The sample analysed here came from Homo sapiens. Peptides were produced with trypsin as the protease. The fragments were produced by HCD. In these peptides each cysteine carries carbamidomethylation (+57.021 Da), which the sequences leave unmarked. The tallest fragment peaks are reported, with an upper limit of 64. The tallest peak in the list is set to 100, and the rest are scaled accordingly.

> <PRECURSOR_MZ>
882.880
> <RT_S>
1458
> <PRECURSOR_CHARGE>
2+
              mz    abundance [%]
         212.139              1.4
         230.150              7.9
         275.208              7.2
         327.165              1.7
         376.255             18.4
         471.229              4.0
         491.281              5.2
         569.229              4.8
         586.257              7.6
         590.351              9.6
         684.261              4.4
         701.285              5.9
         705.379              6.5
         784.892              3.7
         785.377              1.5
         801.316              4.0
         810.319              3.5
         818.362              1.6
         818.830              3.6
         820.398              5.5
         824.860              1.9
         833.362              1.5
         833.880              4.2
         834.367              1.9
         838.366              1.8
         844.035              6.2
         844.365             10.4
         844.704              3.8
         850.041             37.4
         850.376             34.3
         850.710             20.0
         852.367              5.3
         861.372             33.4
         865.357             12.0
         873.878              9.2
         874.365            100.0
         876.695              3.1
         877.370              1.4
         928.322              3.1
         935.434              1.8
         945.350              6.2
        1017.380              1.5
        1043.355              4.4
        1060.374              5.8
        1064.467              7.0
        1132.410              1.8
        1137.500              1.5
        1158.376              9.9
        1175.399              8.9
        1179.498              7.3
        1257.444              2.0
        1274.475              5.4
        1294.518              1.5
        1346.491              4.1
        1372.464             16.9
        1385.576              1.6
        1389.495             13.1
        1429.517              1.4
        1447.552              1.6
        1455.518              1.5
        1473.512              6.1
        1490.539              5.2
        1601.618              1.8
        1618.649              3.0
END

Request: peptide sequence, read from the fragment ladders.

From precursor m/z 882.880 and charge 2+, the neutral mass comes to 1763.745 Da.

y series, C-terminal end first, starting from the mass of water plus a proton (19.018):
y2 275.208: +256.190 = maybe K + K
y3 376.255: +101.047 = T
y4 491.281: +115.026 = D
y5 590.351: +99.070 = V
y6 705.379: +115.028 = D
y7 820.398: +115.019 = D
y8 935.434: +115.036 = D
y9 1064.467: +129.033 = E
y10 1179.498: +115.031 = D
y11 1294.518: +115.020 = D
From the last y ion to the intact peptide (MH+): 470.23 = a gap (residues unknown)

Start at 1.007 (a proton) and follow the b series from the N-terminus:
b ion 471.229: +470.222 = a gap (residues unknown)
b ion 586.257: +115.028 = D
b ion 701.285: +115.028 = D
b ion 945.350: +244.065 = a gap that may be D + E (this step gives no order)
b ion 1060.374: +115.024 = D
b ion 1175.399: +115.025 = D
b ion 1274.475: +99.076 = V
b ion 1389.495: +115.020 = D
b ion 1490.539: +101.044 = T
b ion 1618.649: +128.110 = K
MH+ minus water minus the last b ion: 128.09 = K

So far the sequence reads {470.222}DDEDDDVDTKK, with masses in place of the unread parts.

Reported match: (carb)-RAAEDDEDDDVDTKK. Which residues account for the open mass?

- (carb)-RAAE: calculated 470.224, observed 470.222
Total: 1763.745 Da calculated, 1763.745 Da from the precursor.

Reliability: 99%
Fragment annotation:
212.14 → internal TK-H2O
230.15 → internal TK
275.21 → y2
376.26 → y3
471.23 → b4
491.28 → y4
569.23 → b5-NH3
586.26 → b5
590.35 → y5
684.26 → b6-NH3
701.29 → b6
705.38 → y6
801.32 → b14-NH3^2
820.40 → y7
873.88 → parent-H2O^2
874.37 → parent-NH3^2
928.32 → b8-NH3
935.43 → y8
945.35 → b8
1043.36 → b9-NH3
1060.37 → b9
1064.47 → y9
1158.38 → b10-NH3
1175.40 → b10
1179.50 → y10
1257.44 → b11-NH3
1274.48 → b11
1294.52 → y11
1372.46 → b12-NH3
1389.50 → b12
1473.51 → b13-NH3
1490.54 → b13
1601.62 → b14-NH3
1618.65 → b14